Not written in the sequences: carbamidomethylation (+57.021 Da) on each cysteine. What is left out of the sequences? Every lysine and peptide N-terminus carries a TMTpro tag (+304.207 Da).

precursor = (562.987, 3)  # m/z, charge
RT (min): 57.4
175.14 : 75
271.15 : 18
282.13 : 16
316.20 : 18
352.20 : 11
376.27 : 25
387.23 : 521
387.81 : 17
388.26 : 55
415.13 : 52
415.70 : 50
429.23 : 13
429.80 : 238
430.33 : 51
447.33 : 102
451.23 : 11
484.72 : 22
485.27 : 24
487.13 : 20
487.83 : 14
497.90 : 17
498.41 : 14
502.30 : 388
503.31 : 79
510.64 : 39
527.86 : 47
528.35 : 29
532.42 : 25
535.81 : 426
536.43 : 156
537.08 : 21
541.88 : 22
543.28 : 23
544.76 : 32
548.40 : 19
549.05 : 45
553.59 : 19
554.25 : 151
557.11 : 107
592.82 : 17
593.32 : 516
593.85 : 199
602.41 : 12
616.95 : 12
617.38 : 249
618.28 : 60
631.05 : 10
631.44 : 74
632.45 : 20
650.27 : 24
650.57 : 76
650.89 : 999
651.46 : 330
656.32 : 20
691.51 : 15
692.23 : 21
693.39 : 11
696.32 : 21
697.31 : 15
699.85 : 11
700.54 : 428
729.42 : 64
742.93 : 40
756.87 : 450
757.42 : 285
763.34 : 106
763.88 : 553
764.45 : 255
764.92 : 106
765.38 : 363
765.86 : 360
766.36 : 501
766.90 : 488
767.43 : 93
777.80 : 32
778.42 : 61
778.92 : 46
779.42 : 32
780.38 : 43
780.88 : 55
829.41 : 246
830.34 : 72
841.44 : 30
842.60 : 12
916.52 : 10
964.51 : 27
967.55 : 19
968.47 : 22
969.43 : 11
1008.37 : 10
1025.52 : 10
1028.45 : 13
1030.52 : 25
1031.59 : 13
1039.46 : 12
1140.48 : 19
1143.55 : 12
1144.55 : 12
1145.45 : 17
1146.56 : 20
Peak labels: {"y1": 175.14, "b1": 376.27, "y3": 387.23, "y7++": 415.13, "b6++": 429.80, "b2": 447.33, "y4-NH3": 485.27, "y4": 502.30, "y4 isotope": 503.31, "a3": 532.42, "b8++": 535.81, "precursor-H2O+++": 557.11, "b9++": 593.32, "y5": 617.38, "y5 isotope": 618.28, "b4": 631.44, "b4 isotope": 632.45, "b10++": 650.89, "y12++": 656.32, "b11++": 700.54, "b12++": 756.87, "y7": 829.41, "y7 isotope": 830.34, "y8-NH3": 968.47, "y8-NH3 isotope": 969.43}
Interpretation: AALAARPDDDVLR (prob. 99%)
Modified residues: only the fixed ones
Chemical formula: C66[13C]7H124N20[15N]2O23
Calculated mass: 1685.9385 Da
Intensity explained: 49%
Bonds covered: 9 of 12
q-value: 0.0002
Protein's organism: Streptomyces formicae
Order not fixed by the main ion series: L3-A4, A5-R6, P7-D8

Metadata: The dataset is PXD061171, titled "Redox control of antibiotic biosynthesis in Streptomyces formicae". The sample was obtained from Streptomyces formicae. Sample details: material: whole-cell biomass; medium: SFM agar; time: 5 days growth. Digest: trypsin. The spectra come from Orbitrap Eclipse, and fragmentation was by CID. MS2 resolution: low (0.5 m/z tolerance).